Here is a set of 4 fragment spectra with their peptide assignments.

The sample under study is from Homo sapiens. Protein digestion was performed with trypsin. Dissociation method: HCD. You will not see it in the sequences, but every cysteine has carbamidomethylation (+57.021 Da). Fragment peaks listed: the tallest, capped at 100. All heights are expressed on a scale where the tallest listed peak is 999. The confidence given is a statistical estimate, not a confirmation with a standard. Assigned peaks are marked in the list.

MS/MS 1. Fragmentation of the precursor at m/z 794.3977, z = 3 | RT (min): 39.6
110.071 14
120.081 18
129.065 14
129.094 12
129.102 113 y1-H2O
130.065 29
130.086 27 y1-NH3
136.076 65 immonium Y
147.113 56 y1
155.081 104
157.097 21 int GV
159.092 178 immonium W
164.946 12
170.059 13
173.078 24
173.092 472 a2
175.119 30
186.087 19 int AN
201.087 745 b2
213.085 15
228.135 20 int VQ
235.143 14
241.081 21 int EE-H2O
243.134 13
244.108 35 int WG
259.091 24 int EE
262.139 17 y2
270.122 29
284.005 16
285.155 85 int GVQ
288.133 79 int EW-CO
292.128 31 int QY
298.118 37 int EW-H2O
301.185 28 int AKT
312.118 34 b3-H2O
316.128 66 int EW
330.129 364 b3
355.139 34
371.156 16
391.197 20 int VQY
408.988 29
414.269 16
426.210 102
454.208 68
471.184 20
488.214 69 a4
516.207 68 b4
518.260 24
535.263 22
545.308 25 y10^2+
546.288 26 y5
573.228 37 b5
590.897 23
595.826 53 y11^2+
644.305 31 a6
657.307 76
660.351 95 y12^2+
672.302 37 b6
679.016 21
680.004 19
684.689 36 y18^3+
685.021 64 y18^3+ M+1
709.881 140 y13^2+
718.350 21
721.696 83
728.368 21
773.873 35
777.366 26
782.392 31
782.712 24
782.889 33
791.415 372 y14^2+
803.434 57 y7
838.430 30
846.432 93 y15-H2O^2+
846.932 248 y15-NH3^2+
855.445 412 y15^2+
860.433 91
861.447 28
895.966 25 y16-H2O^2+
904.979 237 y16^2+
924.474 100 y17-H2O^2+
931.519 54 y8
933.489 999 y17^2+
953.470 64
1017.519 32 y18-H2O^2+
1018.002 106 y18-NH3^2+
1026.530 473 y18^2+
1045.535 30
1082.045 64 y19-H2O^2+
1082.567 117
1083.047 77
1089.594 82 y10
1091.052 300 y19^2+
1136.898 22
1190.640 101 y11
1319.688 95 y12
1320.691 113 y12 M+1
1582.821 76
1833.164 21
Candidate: AEEWGVQYVETSAKTRANVDK - 99%

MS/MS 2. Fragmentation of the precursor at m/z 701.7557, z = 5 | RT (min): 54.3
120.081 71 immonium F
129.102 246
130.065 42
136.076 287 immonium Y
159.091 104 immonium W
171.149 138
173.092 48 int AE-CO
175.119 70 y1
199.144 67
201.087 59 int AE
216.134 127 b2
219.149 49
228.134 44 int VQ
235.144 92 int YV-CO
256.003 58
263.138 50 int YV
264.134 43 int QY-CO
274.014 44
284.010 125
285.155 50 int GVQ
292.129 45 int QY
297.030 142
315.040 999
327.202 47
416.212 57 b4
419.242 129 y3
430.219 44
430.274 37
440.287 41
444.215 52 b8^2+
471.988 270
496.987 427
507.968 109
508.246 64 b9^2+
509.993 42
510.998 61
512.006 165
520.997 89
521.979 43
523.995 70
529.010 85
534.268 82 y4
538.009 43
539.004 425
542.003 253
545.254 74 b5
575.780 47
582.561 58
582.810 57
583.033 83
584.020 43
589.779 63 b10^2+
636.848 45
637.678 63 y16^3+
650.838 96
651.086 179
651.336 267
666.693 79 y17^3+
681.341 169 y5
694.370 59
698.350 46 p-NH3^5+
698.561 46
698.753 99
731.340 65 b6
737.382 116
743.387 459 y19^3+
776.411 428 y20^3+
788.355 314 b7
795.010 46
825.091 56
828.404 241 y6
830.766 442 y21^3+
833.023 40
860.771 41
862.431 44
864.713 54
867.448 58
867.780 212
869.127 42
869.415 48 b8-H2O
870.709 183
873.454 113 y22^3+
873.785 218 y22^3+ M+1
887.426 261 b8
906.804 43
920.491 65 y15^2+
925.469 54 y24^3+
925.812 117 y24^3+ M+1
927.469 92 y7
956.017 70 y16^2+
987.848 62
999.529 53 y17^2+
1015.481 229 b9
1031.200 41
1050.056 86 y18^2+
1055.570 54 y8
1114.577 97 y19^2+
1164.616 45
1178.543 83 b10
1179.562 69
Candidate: SKAEEWGVQYVETSAKTRANVDKVFFDLMR - 99%

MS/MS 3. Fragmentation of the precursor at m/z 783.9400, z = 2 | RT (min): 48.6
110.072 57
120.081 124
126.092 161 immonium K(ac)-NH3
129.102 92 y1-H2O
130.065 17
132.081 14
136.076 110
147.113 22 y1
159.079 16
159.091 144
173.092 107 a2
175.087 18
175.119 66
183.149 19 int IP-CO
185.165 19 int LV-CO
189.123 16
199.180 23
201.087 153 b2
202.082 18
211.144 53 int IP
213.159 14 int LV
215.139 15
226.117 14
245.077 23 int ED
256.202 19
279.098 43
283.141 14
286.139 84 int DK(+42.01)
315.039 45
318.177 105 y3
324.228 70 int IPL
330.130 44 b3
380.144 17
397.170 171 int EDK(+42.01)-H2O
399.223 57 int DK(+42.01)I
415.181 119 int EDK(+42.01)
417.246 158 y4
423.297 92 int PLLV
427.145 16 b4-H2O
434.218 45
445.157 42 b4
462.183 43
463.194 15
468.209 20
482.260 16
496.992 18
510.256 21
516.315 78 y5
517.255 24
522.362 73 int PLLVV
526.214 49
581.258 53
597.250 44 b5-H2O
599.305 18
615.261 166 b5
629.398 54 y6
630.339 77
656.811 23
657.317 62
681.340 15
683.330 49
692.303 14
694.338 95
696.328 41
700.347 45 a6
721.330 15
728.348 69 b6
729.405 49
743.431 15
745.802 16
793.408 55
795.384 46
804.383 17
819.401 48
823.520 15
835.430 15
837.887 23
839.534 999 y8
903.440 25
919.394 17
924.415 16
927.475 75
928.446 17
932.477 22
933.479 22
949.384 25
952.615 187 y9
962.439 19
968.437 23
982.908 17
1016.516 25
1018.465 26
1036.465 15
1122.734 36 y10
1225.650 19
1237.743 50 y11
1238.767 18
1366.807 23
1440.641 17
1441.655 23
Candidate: AEEDK(+42.01)IPLLVVGNK - 99%

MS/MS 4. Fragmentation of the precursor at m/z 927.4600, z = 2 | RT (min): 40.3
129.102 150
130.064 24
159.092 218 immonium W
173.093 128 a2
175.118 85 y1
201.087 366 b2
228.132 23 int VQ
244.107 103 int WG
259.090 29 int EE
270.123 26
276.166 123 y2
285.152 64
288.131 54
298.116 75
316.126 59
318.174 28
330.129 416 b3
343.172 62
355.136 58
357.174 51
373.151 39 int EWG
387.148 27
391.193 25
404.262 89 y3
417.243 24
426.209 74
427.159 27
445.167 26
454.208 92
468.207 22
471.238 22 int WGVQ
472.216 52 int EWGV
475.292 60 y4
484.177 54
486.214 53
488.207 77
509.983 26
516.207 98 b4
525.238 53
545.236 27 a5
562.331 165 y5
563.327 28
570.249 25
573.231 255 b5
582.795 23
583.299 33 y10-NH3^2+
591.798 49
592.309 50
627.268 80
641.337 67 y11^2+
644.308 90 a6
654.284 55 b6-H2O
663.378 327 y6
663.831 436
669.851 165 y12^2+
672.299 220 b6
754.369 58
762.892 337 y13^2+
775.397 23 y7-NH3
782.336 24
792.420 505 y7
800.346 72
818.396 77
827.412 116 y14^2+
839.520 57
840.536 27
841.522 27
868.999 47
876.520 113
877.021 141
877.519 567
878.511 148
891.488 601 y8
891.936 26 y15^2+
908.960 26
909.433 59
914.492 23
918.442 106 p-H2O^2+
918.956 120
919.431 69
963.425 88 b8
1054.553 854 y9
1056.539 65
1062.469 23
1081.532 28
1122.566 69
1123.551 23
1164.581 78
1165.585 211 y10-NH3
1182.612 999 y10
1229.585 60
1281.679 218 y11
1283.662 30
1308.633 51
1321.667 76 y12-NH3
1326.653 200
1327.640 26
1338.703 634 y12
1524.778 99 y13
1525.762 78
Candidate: AEEWGVQYVETSAKTR - 99%